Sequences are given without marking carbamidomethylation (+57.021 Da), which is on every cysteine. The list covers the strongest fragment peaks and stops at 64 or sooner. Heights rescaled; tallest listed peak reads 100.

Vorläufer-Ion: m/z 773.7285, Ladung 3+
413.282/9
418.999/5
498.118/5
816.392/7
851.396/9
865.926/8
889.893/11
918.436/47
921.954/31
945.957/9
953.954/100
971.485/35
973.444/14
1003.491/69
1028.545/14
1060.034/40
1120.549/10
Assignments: 973.444 y8; 816.392 y14^2; 918.436 y16^2; 953.954 y17^2; 1003.491 y18^2; 1060.034 y19^2; 413.282 b4; 921.954 y17-64^2; 971.485 y18-64^2
Call: SIIVAGFAESKKDHGNEM(ox)IEK (90%)
PTMs: oxidation on M18
Elemental formula: C100H163N27O34S
Calculated mass: 2318.1576 Da
Mass error: +2.6 ppm
Explained intensity: 83%
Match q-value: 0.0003
Protein match: Peptidyl-prolyl cis-trans isomerase CYP38, chloroplastic (CYP38, Q9SSA5)
Position in protein: 159-179

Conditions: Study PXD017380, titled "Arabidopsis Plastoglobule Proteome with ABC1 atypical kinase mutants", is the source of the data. The sample material stems from Arabidopsis thaliana. Sample details: strain: Col-0; time: 2.5 weeks growth; medium: soil, 16 hour photoperiod. Cleavage enzyme: trypsin. Spectra were acquired on Q Exactive.